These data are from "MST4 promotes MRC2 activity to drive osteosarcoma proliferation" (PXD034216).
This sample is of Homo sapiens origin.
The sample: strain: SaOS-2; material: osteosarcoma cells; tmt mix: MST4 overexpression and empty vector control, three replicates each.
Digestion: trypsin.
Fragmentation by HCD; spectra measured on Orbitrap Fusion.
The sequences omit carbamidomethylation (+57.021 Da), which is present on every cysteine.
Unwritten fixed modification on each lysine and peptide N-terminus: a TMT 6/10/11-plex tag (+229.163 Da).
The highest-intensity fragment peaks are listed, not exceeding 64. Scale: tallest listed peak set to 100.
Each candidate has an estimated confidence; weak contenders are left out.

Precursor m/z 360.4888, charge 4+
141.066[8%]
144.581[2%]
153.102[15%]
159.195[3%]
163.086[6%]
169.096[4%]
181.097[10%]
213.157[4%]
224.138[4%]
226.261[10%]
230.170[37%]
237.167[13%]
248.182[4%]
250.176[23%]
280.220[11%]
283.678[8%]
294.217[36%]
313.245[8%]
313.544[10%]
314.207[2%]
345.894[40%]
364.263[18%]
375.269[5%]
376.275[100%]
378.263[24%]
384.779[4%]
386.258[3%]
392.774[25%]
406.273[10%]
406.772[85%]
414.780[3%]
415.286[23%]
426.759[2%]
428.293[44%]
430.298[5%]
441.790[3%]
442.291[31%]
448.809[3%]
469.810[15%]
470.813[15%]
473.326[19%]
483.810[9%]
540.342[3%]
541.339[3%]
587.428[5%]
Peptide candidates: {"KPAGAT[Dehydrated]PK": "90%"}
Modifications: dehydration on T6
Chemical formula: C58[13C]12H118N13[15N]3O15
Calculated monoisotopic mass: 1437.9276 Da
Mass error: -1.1 ppm
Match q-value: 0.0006
Taxon: Homo sapiens
Observed mass: 1437.926 Da
Order not fixed by the main ion series: P2-A3
Matched peaks: 376.275 = y(1); 473.326 = y(2); 237.167 = y(2)++; 314.207 = y(4)++; 426.759 = y(7)++; 587.428 = b(1); 294.217 = b(1)++; 378.263 = b(3)++; 406.772 = b(4)++; 442.291 = b(5)++; 483.810 = b(6)++; 153.102 = T[Dehydrated]P-CO internal; 163.086 = T[Dehydrated]P-H2O internal; 169.096 = PA internal; 181.097 = T[Dehydrated]P internal; 230.170 = cleaved tag